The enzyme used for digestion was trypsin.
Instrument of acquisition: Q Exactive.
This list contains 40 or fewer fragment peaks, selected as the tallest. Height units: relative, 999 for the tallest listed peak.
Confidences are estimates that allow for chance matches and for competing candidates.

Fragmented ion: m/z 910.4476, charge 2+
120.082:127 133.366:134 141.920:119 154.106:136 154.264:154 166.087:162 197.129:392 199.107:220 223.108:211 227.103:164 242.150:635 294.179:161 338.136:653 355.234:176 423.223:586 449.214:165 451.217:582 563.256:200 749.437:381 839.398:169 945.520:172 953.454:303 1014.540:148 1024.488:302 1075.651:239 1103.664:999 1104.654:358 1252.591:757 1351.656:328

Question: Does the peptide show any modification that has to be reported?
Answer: No modifications to list.

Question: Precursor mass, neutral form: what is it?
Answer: 1818.881 Da, which is the difference m/z − 1.00728 multiplied by 2.

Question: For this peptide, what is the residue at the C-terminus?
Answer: K, that is, lysine.

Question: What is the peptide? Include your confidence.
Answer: EPEIVDLANYINGMGGK
Estimated probability: 0.99

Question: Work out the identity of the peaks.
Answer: y5 449.214; y6 563.256; y8 839.398; y9 953.454; y10 1024.488; y12 1252.591; y13 1351.656; b2 227.103; b3-H2O 338.136; b4-H2O 451.217; a2 199.107

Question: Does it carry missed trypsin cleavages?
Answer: No missed cleavages.

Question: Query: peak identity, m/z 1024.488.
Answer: The ion y10 accounts for m/z 1024.488: the last 10 residues (ANYINGMGGK), charge 1+.

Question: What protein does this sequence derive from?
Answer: UDP-N-acetylglucosamine 1-carboxyvinyltransferase 1 (murAA, P70965), residues 190 to 206.

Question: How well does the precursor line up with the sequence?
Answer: theoretical_mz=910.4484; error=-0.9 ppm.